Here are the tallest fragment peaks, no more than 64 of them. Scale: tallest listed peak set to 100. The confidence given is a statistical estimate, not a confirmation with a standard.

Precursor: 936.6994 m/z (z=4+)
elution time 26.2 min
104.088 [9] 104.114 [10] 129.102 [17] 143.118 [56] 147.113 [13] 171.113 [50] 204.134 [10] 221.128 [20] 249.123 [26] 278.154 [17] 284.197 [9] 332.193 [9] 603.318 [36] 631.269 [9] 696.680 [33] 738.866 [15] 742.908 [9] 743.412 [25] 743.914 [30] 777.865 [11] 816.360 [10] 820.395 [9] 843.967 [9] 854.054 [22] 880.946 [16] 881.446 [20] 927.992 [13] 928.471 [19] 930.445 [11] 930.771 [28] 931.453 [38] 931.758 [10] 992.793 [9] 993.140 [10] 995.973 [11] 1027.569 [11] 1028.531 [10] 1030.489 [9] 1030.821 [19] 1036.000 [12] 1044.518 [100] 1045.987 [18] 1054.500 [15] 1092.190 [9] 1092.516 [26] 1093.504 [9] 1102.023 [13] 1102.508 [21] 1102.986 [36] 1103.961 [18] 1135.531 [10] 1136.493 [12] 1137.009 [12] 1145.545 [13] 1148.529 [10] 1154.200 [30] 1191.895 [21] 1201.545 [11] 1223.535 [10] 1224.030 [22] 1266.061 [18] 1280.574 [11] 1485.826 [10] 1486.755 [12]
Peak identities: 147.113 y1 | 204.134 y2 | 332.193 y3 | 738.866 y14^2+ | 880.946 y17^2+ | 1044.518 y20^2+ | 696.680 y20^3+ | 1102.023 y21^2+ | 1145.545 y22^2+ | 930.445 y27^3+ | 1030.489 y29^3+ | 1092.190 y31^3+ | 1154.200 y33^3+ | 1191.895 y34^3+ | 171.113 b2 | 284.197 b3 | 129.102 y1-H2O | 1036.000 y20-NH3^2+ | 1093.504 y21-NH3^2+ | 1201.545 y23-NH3^2+ | 143.118 a2 | 881.446 y17^2+ 13C | 930.771 y27^3+ 13C | 1030.821 y29^3+ 13C | 1092.516 y31^3+ 13C
Top hit: AVLGENANWAGKNESDPETGNLTGSLEGRDTEVQGK (0.90)
Error: +0.4 ppm
Matched intensity: 48%
Source protein: Sialate O-acetylesterase domain-containing protein (Amuc_0837, B2UQD5)
Stretches of unproven order: A1-V2, G4-E5, N6-A7, N8-W9, A10-E14, P17-T19, G20-L22, T23-V33

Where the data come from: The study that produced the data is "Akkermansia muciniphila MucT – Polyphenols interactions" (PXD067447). The material is from Akkermansia muciniphila ATCC BAA-835. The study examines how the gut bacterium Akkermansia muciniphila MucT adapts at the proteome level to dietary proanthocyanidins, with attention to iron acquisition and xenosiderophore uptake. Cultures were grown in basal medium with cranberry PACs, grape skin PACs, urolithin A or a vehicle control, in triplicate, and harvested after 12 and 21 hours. Recorded for this sample: strain: MucT (ATCC BAA-835); material: cells; medium: basal medium; treatment: vehicle control; time: 21 h. The protein sample was treated with trypsin for digestion. Which instrument and fragmentation? Orbitrap Exploris 480 and HCD.